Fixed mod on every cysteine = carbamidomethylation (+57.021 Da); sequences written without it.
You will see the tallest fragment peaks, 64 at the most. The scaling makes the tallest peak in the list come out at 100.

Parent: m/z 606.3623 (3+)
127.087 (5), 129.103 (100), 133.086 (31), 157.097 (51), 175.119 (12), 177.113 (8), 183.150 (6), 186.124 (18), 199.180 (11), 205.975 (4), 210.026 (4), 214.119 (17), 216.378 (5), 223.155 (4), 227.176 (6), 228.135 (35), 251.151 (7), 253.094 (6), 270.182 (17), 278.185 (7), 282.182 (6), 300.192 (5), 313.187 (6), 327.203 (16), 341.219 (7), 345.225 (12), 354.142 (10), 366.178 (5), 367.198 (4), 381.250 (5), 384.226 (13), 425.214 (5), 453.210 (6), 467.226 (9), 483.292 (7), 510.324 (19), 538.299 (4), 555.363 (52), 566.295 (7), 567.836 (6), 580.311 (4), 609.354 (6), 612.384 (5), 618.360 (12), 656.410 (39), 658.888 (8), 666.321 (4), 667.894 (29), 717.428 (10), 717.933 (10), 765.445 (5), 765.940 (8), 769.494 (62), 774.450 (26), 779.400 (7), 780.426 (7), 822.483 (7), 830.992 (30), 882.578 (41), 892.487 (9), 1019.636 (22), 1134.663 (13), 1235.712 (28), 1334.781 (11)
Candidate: (carb)-ILNVVTDHLLTPIGLR (moderate)
Neutral mass: 1816.065 Da
Matched peaks:
175.119 y1 +R
345.225 y3 +GL
555.363 y5 +PI
278.185 y5^2
656.410 y6 +T
769.494 y7 +L
882.578 y8 +L
1019.636 y9 +H
510.324 y9^2
1134.663 y10 +D
567.836 y10^2
1235.712 y11 +T
618.360 y11^2
1334.781 y12 +V
667.894 y12^2
717.428 y13^2 +V
774.450 y14^2 +N
830.992 y15^2 +L
157.097 b1 +(carb)-I
270.182 b2 +L
384.226 b3 +N
483.292 b4 +V
765.445 b14^2
609.354 y11-H2O^2
658.888 y12-H2O^2
765.940 y14-NH3^2
822.483 y15-NH3^2
367.198 b3-NH3
780.426 b7-H2O
129.103 a1
186.124 int. NV-CO
199.180 int. LL-CO
214.119 int. NV
223.155 int. HL-CO
227.176 int. LL
228.135 int. LN
251.151 int. HL
253.094 int. DH
282.182 int. VVT-H2O
300.192 int. VVT
313.187 int. NVV
327.203 int. LNV
354.142 int. TDH
366.178 int. DHL
381.250 int. PIGL
453.210 int. VTDH
467.226 int. TDHL
717.933 y13^2 isotope

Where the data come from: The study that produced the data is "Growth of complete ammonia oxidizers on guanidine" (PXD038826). Species sampled: Candidatus Nitrospira inopinata. Digestion was done with trypsin. Peptides were fragmented with HCD and the spectra were recorded on Q Exactive HF.